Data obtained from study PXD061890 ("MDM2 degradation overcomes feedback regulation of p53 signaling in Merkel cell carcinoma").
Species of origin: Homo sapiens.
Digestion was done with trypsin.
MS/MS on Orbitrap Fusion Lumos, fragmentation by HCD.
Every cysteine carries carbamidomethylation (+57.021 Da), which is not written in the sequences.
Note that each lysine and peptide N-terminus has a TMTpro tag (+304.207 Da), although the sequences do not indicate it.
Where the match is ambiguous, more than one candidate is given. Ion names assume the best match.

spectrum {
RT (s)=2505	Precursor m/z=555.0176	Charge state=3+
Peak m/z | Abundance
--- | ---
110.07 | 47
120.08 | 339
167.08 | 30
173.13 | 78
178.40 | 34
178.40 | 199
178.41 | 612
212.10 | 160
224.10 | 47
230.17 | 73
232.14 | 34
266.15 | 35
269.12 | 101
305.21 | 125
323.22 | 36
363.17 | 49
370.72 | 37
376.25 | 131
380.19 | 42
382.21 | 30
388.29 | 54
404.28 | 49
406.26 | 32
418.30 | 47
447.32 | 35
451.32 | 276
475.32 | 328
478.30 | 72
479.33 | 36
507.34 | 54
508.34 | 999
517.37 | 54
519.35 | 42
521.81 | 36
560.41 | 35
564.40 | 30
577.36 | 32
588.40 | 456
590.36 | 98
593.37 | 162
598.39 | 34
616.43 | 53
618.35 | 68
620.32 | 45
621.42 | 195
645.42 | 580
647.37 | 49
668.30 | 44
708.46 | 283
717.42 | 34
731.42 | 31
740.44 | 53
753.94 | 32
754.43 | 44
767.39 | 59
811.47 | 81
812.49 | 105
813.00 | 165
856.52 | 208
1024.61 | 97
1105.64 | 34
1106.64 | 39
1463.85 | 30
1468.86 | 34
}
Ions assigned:
  451.32 y_1
  508.34 y_2
  621.42 y_3
  708.46 y_4
  376.25 b_1
  475.32 b_2
  588.40 b_3
  645.42 b_4
  856.52 b_6
  1024.61 b_8-H2O
  447.32 a_2
  560.41 a_3
  212.10 int. PN
  269.12 int. GPN
  382.21 int. LGPN
  305.21 tag ion
Best match: AVLGPNVSIGK (secure, 99%)
Modified residues: only the fixed ones
Backbone bonds with an ion: 9 of 10
From protein: Mannose-1-phosphate guanylyltransferase regulatory subunit alpha (GMPPA, Q96IJ6)
Termini: one end was not made by the enzyme
Order not fixed by the main ion series: P5-N6